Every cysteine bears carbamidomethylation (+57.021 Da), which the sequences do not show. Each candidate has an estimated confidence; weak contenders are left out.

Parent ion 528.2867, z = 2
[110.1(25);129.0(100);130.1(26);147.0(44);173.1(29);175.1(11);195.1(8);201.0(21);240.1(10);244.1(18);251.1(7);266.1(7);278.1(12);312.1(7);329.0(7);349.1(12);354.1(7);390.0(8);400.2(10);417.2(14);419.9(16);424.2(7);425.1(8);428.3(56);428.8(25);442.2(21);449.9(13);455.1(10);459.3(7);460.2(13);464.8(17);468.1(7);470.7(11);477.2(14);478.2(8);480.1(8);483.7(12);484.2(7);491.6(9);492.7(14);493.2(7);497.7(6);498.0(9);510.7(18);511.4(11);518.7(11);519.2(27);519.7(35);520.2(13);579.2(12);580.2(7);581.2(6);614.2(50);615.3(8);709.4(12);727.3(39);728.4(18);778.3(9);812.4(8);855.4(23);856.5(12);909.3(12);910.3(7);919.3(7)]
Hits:
1. AEKLHQAMK, 0.99
Share of listed intensity explained: 61% | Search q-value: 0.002 | Protein match: Annexin A1 (ANXA1, P04083) | Organism: Homo sapiens | Measured neutral mass: 1054.559 Da | Peptide ends: one end was not made by the enzyme | Order taken from the database: none
Identified fragments:
[110.1(25) Imm-H;129.0(100) y1-18;130.1(26) none;147.0(44) y1;173.1(29) a2;175.1(11) none;195.1(8) none;201.0(21) b2;240.1(10) none;244.1(18) none;251.1(7) none;266.1(7) none;278.1(12) y2;312.1(7) b3-17;329.0(7) b3;349.1(12) y3;354.1(7) b6^2+;390.0(8) none;400.2(10) none;417.2(14) none;419.9(16) none;424.2(7) b4-18;425.1(8) b4-17;428.3(56) y7^2+;428.8(25) none;442.2(21) b4;449.9(13) none;455.1(10) none;459.3(7) y4-18;460.2(13) y4-17;464.8(17) none;468.1(7) none;470.7(11) none;477.2(14) y4;478.2(8) none;480.1(8) none;483.7(12) none;484.2(7) none;491.6(9) none;492.7(14) y8^2+;493.2(7) none;497.7(6) none;498.0(9) none;510.7(18) none;511.4(11) none;518.7(11) none;519.2(27) none;519.7(35) precursor-18^2+;520.2(13) none;579.2(12) b5;580.2(7) none;581.2(6) none;614.2(50) y5;615.3(8) y5 iso1;709.4(12) none;727.3(39) y6;728.4(18) y6 iso1;778.3(9) b7;812.4(8) none;855.4(23) y7;856.5(12) y7 iso1;909.3(12) b8;910.3(7) b8 iso1;919.3(7) none]

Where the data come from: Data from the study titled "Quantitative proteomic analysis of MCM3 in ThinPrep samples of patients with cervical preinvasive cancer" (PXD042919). The biological material was derived from Homo sapiens. The sample: material: cervical cytology cells (ThinPrep liquid-based sample); method: Orbitrap Fusion Lumos, DDA. The proteins had been digested by trypsin. Fragment masses are of low resolution, good to about 0.5 m/z.